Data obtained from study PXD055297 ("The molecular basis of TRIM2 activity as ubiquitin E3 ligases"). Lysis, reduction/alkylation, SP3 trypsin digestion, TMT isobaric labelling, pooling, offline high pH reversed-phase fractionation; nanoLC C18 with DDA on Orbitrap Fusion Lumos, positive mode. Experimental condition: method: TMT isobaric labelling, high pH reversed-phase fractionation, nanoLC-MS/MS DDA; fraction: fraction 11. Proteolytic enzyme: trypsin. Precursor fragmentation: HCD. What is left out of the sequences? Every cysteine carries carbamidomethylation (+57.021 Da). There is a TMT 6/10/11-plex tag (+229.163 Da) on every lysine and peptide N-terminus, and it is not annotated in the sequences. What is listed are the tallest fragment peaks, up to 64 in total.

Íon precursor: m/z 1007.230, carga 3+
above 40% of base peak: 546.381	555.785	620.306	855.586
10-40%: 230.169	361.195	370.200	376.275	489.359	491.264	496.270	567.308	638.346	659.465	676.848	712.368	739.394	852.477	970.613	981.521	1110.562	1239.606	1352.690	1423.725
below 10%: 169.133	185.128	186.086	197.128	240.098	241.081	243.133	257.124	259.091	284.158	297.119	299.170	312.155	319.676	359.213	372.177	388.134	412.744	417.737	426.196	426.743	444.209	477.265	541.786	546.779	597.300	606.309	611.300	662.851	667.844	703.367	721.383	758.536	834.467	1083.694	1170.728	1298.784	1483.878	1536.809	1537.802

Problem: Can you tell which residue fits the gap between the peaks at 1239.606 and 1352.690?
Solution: A difference of 113.084 is observed; it matches leucine or isoleucine (L/I), residue mass 113.084.

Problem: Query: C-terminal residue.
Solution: K = lysine.

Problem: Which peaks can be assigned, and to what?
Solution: 376.28 -> y1 +K | 489.36 -> y2 +L | 546.38 -> y3 +G | 659.47 -> y4 +L | 758.54 -> y5 +V | 855.59 -> y6 +P | 970.61 -> y7 +D | 1083.69 -> y8 +L | 1170.73 -> y9 +S | 1298.78 -> y10 +Q | 1483.88 -> y12 +GQ | 359.21 -> b1 +E | 496.27 -> b2 +H | 567.31 -> b3 +A | 284.16 -> b3^2 | 638.35 -> b4 +A | 319.68 -> b4^2 | 739.39 -> b5 +T | 370.20 -> b5^2 | 852.48 -> b6 +L | 426.74 -> b6^2 | 981.52 -> b7 +E | 491.26 -> b7^2 | 1110.56 -> b8 +E | 555.79 -> b8^2 | 1239.61 -> b9 +E | 620.31 -> b9^2 | 1352.69 -> b10 +L | 676.85 -> b10^2 | 1423.73 -> b11 +A | 712.37 -> b11^2 | 1536.81 -> b12 +L | 721.38 -> b5-18 | 361.20 -> b5-18^2 | 834.47 -> b6-18 | 417.74 -> b6-18^2 | 546.78 -> b8-18^2 | 611.30 -> b9-18^2 | 667.84 -> b10-18^2 | 703.37 -> b11-18^2 | 169.13 -> int(PV-28) | 185.13 -> int(LA) | 186.09 -> int(GQ) | 197.13 -> int(PV) | 241.08 -> int(EE-18) | 243.13 -> int(LE) | 257.12 -> int(QQ) | 259.09 -> int(EE) | 299.17 -> int(LGQ) | 312.16 -> int(DPV) | 372.18 -> int(LEE) | 388.13 -> int(EEE) | 444.21 -> int(QSLD) | 230.17 -> whole tag | 1537.80 -> b12 13C

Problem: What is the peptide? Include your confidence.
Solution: EHAATLEEELALGQQSLDPVLGLK
Confidence: 99%

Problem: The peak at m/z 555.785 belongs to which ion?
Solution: Peak m/z 555.785 -> b8^2: the first 8 residues (EHAATLEE), charge 2+.

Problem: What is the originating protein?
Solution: Protein O-linked-mannose beta-1,4-N-acetylglucosaminyltransferase 2 (Pomgnt2, Q8BW41, Mus musculus), residues 27 to 50.

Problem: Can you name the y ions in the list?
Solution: y1, y2, y3, y4, y5, y6, y7, y8, y9, y10 and y12.